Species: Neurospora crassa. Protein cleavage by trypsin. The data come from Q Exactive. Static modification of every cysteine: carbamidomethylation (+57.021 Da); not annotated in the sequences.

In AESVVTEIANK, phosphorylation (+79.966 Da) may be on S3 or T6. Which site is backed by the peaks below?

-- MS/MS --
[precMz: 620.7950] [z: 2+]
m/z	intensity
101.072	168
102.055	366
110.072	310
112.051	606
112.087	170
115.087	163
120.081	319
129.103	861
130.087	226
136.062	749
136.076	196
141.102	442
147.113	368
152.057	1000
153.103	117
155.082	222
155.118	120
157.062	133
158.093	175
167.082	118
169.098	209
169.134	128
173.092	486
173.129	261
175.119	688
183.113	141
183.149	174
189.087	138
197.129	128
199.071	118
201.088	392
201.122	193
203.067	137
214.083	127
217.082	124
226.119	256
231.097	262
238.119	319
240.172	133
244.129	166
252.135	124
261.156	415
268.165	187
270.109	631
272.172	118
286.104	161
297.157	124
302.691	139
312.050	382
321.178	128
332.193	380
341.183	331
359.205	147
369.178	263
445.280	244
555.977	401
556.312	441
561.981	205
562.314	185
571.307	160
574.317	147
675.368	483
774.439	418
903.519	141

The site is S3, that is, AES[Phospho]VVTEIANK. Modification at S3 explains y6 at 675.368 and y7 at 774.439; modification at T6 does not.

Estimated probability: 99%
Fragment matches: 102.055 (immonium E), 129.103 (y1-H2O), 130.087 (y1-NH3), 147.113 (y1), 173.092 (a2), 201.088 (b2), 244.129 (y2-NH3), 261.156 (y2), 270.109 (b3-H3PO4), 332.193 (y3), 369.178 (b4-H3PO4), 445.280 (y4), 556.312 (y5-H2O), 574.317 (y5), 675.368 (y6), 774.439 (y7)